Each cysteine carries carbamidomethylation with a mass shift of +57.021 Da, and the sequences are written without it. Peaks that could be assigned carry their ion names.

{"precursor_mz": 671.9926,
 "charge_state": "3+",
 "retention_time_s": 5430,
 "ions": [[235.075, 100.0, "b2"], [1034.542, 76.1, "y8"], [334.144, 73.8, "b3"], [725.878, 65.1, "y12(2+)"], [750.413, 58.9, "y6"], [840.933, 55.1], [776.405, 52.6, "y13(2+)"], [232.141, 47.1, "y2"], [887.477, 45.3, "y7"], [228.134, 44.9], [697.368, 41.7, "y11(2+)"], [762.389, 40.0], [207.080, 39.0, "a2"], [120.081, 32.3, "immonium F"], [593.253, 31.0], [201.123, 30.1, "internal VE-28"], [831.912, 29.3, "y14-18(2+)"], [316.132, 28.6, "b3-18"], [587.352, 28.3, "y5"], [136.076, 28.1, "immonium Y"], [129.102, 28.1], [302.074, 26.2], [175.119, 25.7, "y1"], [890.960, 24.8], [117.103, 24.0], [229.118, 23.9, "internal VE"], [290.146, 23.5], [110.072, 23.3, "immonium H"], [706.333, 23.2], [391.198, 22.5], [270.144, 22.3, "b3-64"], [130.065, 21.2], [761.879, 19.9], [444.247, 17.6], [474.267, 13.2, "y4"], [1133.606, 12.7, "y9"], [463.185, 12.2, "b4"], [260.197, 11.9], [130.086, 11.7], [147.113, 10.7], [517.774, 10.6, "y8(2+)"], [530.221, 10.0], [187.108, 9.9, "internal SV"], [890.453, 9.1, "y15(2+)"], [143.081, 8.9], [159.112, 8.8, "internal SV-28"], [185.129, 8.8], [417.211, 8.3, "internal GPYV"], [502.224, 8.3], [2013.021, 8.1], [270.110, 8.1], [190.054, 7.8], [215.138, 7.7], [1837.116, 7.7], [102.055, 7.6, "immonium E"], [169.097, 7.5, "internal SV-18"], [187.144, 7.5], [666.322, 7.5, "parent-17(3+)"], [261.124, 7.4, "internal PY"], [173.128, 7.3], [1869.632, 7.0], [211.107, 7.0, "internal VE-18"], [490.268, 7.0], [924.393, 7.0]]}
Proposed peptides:
1. M[Oxidation]SVETGPYVFHYIIEGR 0.90
Calculated monoisotopic mass: 2012.9666 Da
Precursor mass error: -5.3 ppm
Share of listed intensity explained: 64%
Backbone bonds with an ion: 13 of 16
Neutral mass: 2012.956 Da

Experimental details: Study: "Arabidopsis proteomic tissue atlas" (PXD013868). Derived from Arabidopsis thaliana. The sample: strain: Columbia-0; genotype: wild type. The digest was prepared with trypsin. The instrument in this experiment was Q Exactive HF; ions were fragmented by HCD.